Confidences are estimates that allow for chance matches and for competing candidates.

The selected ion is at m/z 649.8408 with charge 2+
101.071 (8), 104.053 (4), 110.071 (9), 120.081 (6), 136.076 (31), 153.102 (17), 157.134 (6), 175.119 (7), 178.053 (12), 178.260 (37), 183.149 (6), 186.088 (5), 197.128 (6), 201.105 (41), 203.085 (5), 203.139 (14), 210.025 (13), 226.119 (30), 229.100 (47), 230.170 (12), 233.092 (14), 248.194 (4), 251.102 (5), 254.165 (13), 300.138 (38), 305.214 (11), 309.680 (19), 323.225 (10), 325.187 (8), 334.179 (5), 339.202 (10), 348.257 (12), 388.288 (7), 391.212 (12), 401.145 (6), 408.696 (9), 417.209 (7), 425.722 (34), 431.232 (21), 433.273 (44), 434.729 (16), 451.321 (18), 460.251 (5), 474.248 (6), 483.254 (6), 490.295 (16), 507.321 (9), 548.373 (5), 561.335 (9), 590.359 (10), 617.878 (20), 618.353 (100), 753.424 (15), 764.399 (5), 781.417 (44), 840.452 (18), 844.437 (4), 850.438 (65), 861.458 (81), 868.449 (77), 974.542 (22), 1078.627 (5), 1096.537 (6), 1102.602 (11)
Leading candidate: (tmtpro)-QGQYSPMAI
Confidence in the match: 99%
PTMs: a TMTpro tag on the N-terminus
Intensity explained: 45%
Bond coverage: 7 of 8
Species: Mus musculus
Precursor neutral mass: 1297.667 Da
Order not shown by the fragments: A8-I9
Fragment assignments:
101.071 8 immonium Q
104.053 4 immonium M
110.071 9 none
120.081 6 none
136.076 31 immonium Y
153.102 17 none
157.134 6 none
175.119 7 none
178.053 12 none
178.260 37 none
183.149 6 none
186.088 5 none
197.128 6 none
201.105 41 none
203.085 5 none
203.139 14 y2
210.025 13 none
226.119 30 none
229.100 47 none
230.170 12 none
233.092 14 none
248.194 4 none
251.102 5 none
254.165 13 none
300.138 38 internal-PMA
305.214 11 whole tag
309.680 19 none
323.225 10 none
325.187 8 none
334.179 5 y3
339.202 10 none
348.257 12 none
388.288 7 none
391.212 12 none
401.145 6 none
408.696 9 none
417.209 7 none
425.722 34 none
431.232 21 y4
433.273 44 b1
434.729 16 none
451.321 18 none
460.251 5 none
474.248 6 none
483.254 6 none
490.295 16 b2
507.321 9 none
548.373 5 none
561.335 9 none
590.359 10 a3
617.878 20 none
618.353 100 b3
753.424 15 a4
764.399 5 none
781.417 44 b4
840.452 18 a5
844.437 4 none
850.438 65 b5-H2O
861.458 81 none
868.449 77 b5
974.542 22 none
1078.627 5 none
1096.537 6 b7
1102.602 11 none

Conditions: Derived from Mus musculus. The sample: material: heart. Enzymatic digestion was performed using trypsin. The measurements used Orbitrap Fusion Lumos as the mass spectrometer and HCD for fragmentation.